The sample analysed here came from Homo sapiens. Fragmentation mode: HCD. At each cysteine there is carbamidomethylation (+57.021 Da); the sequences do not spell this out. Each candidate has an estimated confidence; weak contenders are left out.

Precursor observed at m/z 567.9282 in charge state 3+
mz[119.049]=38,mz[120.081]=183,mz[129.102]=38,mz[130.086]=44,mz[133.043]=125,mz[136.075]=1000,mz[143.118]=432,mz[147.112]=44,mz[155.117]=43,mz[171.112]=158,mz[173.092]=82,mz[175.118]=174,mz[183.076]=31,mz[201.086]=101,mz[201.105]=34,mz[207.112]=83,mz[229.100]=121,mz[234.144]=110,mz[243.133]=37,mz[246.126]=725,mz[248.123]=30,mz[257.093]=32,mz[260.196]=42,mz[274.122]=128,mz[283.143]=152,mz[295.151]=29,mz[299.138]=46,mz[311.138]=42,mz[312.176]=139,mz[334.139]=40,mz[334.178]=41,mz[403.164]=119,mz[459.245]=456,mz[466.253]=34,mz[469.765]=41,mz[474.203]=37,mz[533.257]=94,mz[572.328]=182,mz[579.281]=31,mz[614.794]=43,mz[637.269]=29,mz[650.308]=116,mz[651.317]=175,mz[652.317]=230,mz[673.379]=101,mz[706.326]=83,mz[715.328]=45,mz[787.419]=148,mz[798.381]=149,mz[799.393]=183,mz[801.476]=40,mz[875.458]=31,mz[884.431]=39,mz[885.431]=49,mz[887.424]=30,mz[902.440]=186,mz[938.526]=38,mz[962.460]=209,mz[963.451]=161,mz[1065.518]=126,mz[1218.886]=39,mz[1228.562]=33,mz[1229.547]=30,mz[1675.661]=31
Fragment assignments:
ion	m/z
F immonium	120.08
a_1	133.04
Y immonium	136.08
internal EA-CO	173.09
y_1	175.12
internal EA-H2O	183.08
internal EA	201.09
internal LE	243.13
a_2	246.13
b_2	274.12
y_2-NH3	295.15
y_2	312.18
b_3	403.16
y_3	459.25
b_4	474.20
y_8++	533.26
y_4	572.33
y_9++	614.79
b_5	637.27
y_10++	650.31
y_5	673.38
y_11-NH3++	706.33
y_6	787.42
y_7-H2O	884.43
y_7-NH3	885.43
y_7	902.44
y_8	1065.52
y_9	1228.56
ID: CLEAYYDNTIFHR - confident, 99%
Mods: only the fixed ones
Elemental formula: C76H108N20O23S
Matched intensity: 60%
Source protein: Spliceosome-associated protein CWC27 homolog (CWC27, Q6UX04)
Location: 44-56
Species: Homo sapiens
Precursor neutral mass: 1700.763 Da
Order not fixed by the main ion series: C1-L2